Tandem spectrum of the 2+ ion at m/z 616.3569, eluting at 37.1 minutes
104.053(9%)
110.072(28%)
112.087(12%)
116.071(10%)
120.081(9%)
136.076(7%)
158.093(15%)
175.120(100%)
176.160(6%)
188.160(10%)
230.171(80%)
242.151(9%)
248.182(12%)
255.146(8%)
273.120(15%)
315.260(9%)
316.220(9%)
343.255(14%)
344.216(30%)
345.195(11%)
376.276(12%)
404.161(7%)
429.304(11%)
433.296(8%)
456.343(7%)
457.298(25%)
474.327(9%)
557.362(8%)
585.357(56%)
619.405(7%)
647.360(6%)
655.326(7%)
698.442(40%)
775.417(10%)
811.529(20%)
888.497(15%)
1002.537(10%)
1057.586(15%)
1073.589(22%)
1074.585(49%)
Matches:
  [TMT6plex]-NLQLLMDR 0.99
Molecular formula: C50[13C]4H95N14[15N]O15S
Precursor mass error: +2.9 ppm
Bond coverage: 6 of 7
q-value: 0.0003
Protein match: Eukaryotic translation initiation factor 3 subunit H (EIF3H, O15372)
Residues: 242-249
Order not shown by the fragments: M6-D7
Peak assignments: imm. M = 104.053, imm. R-NH3 = 112.087, y1-NH3 = 158.093, y1 = 175.120, whole tag = 230.171, internal LQ = 242.151, y2-NH3 = 273.120, a1 = 316.220, b1 = 344.216, y3-NH3 = 404.161, a2 = 429.304, b2 = 457.298, a3 = 557.362, b3 = 585.357, y5 = 647.360, b4 = 698.442, y6 = 775.417, b5 = 811.529, y7 = 888.497, b7 = 1057.586

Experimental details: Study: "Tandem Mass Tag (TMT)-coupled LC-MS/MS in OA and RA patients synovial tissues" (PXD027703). The sample was sourced from Homo sapiens. Sample conditions: run type: fraction series; material: synovial tissue; mixed groups: rheumatoid arthritis pools and osteoarthritis pools; extract: high pH reversed-phase peptide fraction. Digested with trypsin. The fragmentation method was HCD, and the measurements were made on Q Exactive.